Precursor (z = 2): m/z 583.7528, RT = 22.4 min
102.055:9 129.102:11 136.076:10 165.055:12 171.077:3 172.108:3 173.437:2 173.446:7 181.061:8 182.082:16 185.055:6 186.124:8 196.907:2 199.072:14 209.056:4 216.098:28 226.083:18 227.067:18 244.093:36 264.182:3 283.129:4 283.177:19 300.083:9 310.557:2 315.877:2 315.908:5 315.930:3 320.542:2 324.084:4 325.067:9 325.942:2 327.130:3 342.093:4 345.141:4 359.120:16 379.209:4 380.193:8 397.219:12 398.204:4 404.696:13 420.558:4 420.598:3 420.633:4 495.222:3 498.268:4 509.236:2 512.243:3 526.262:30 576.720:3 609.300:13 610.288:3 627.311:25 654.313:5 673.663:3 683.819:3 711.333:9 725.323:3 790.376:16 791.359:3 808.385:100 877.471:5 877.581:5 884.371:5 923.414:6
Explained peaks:
182.08: y1 +Y
283.13: y2 +T
654.31: y5 +KNE
711.33: y6 +G
808.39: y7 +P
404.70: y7²⁺
923.41: y8 +D
244.09: b2 +NE
359.12: b3 +D
884.37: b8
790.38: y7-H2O
791.36: y7-NH3
226.08: b2-H2O
227.07: b2-NH3
342.09: b3-NH3
216.10: a2
186.12: internal GK
283.18: internal PGK
327.13: internal NET-H2O
345.14: internal NET
397.22: internal PGKN
398.20: internal DPGK
526.26: internal PGKNE
627.31: internal PGKNET
102.06: imm. E
136.08: imm. Y
Sequences that fit: {"NEDPGKNETY": 0.99}
Theoretical neutral mass: 1165.4887 Da; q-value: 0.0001; Source protein: Transient receptor potential cation channel subfamily V member 4 (TRPV4, Q9HBA0); Taxon: Homo sapiens; Measured neutral mass: 1165.491 Da; Order not fixed by the main ion series: N1-E2, K6-E8

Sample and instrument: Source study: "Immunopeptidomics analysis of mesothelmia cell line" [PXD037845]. Species of origin: Homo sapiens. The analysis was done without digesting the sample with a protease. Data acquired on Orbitrap Fusion.